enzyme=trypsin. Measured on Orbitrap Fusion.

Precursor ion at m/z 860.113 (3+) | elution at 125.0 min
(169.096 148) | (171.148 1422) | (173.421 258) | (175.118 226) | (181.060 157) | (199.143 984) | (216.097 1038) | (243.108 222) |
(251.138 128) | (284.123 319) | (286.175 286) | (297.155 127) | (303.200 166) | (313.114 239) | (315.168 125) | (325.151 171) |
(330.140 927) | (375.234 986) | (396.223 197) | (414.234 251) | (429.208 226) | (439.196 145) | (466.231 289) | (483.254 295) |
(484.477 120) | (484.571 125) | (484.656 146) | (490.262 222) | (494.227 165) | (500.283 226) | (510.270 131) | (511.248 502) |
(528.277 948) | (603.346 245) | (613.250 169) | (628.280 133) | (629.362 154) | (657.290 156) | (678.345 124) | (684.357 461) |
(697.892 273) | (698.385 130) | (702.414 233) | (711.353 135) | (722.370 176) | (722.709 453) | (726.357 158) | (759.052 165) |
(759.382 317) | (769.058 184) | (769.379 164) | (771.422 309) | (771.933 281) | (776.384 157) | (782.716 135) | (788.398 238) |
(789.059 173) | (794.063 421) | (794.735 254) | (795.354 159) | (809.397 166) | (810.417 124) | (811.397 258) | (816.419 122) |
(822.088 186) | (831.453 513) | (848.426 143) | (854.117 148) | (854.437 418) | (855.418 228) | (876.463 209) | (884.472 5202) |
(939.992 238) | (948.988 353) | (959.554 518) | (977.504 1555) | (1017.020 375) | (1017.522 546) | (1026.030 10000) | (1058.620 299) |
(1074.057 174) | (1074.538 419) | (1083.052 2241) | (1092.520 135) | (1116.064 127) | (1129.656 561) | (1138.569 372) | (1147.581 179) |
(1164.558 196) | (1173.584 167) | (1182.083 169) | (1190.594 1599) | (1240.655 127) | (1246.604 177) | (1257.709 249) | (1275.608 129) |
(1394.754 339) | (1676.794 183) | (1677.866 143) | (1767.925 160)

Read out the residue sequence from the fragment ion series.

In neutral form, the 3+ precursor at m/z 860.113 has a mass of 2577.317 Da.

The y series goes from the C-terminus, and its starting value is water plus a proton (19.018):
y1 175.118: +156.100 = R
y3 375.234: +200.116 = a gap that fits L/I + S, or T + V (order open)
y4 490.262: +115.028 = D
y5 603.346: +113.084 = L/I
y6 702.414: +99.068 = V
y7 831.453: +129.039 = E
y8 959.554: +128.101 = K
y9 1058.620: +99.066 = V
y10 1129.656: +71.036 = A
y11 1257.709: +128.053 = Q
y? 1767.925: +510.216 = an unresolved gap
The whole peptide (MH+) lies 810.40 above the last y ion, matching an unresolved gap

b ladder, read from the N-terminal end, beginning with a proton (1.007):
b2 199.143: +198.136 = perhaps V + V
b3 286.175: +87.032 = S
b4 414.234: +128.059 = Q
b5 528.277: +114.043 = N
b? 811.397: +283.120 = a gap that fits P + W (order open)

Together the steps give <198.136>SQN<283.120><510.216>QAVKEVLD<200.116>R, with each open stretch written as its mass. Each L may be isoleucine.

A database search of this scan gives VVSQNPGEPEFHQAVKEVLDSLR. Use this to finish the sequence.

198.136 = VV (calculated 198.137)
283.120 = PGE (calculated 283.117)
510.216 = PEFH (calculated 510.223)
200.116 = SL (calculated 200.116)
Its calculated mass is 2577.319 Da, and the precursor gives 2577.317.

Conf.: very high, 99%
Assigned peaks: 175.118 (y1+) | 375.234 (y3+) | 490.262 (y4+) | 603.346 (y5+) | 702.414 (y6+) | 831.453 (y7+) | 959.554 (y8+) | 1058.620 (y9+) | 1129.656 (y10+) | 1257.709 (y11+) | 629.362 (y11++) | 697.892 (y12++) | 771.422 (y13++) | 1767.925 (y15+) | 884.472 (y15++) | 948.988 (y16++) | 977.504 (y17++) | 1026.030 (y18++) | 1083.052 (y19++) | 1190.594 (y21++) | 794.063 (y21+++) | 199.143 (b2+) | 286.175 (b3+) | 414.234 (b4+) | 528.277 (b5+) | 811.397 (b8+) | 939.992 (y16-H2O++) | 1017.020 (y18-H2O++) | 1017.522 (y18-NH3++) | 1074.057 (y19-H2O++) | 1074.538 (y19-NH3++) | 1138.569 (y20-NH3++) | 1182.083 (y21-NH3++) | 396.223 (b4-H2O+) | 510.270 (b5-H2O+) | 511.248 (b5-NH3+) | 171.148 (a2+) | 500.283 (a5+) | 854.117 (precursor-H2O+++) | 854.437 (precursor-NH3+++) | 216.097 (internal SQ) | 243.108 (internal QN) | 284.123 (internal PGE) | 297.155 (internal VSQ-H2O) | 315.168 (internal VSQ) | 330.140 (internal SQN) | 429.208 (internal VSQN) | 657.290 (internal PGEPEF)